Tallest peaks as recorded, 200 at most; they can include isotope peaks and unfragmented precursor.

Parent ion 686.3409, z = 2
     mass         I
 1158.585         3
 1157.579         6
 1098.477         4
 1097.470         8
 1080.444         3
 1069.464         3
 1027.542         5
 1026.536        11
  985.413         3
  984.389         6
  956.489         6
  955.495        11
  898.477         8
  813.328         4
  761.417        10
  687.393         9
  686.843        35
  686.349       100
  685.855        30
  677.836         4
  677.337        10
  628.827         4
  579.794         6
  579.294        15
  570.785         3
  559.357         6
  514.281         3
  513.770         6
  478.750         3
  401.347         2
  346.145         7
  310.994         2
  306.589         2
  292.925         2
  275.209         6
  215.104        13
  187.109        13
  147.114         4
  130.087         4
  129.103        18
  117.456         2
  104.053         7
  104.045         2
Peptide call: DVMAGHSDNGLKK
How sure: confident, 99%
Calculated mass: 1370.6612 Da | Intensity explained: 50% | Bond coverage: 10 of 12 | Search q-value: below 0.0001 | Protein match: Glycosyl transferase (C3Y92_18720, A0A4P6HUJ3) | Location: 362-374 | Neutral mass: 1370.667 Da | Order taken from the database: S7-D8, N9-G10
Peak labels: 147.114 y1, 275.209 y2, 559.357 y5, 761.417 y7, 898.477 y8, 955.495 y9, 1026.536 y10, 513.770 y10++, 1157.579 y11, 579.294 y11++, 628.827 y12++, 215.104 b2, 346.145 b3, 813.328 b8, 984.389 b10, 1097.470 b11, 129.103 y1-H2O, 130.087 y1-NH3, 570.785 y11-NH3++, 1080.444 b11-NH3, 187.109 a2, 677.337 p-H2O++, 104.053 immonium M, 579.794 y11++ 13C, 677.836 p-H2O++ 13C, 1027.542 y10 13C, 1098.477 b11 13C, 1158.585 y11 13C

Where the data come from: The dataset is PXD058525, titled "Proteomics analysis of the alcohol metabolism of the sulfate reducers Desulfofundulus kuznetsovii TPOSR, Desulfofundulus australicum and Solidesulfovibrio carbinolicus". Experimental condition: material: cells; genotype: wild type; treatment: electron donor: ethanol; dose: 20 mM; medium: sulfate basal medium with cobalt and vitamin B12; time: mid-exponential phase. Peptides were produced with trypsin as the protease. The instrument in this experiment was Orbitrap Exploris 480; ions were fragmented by HCD.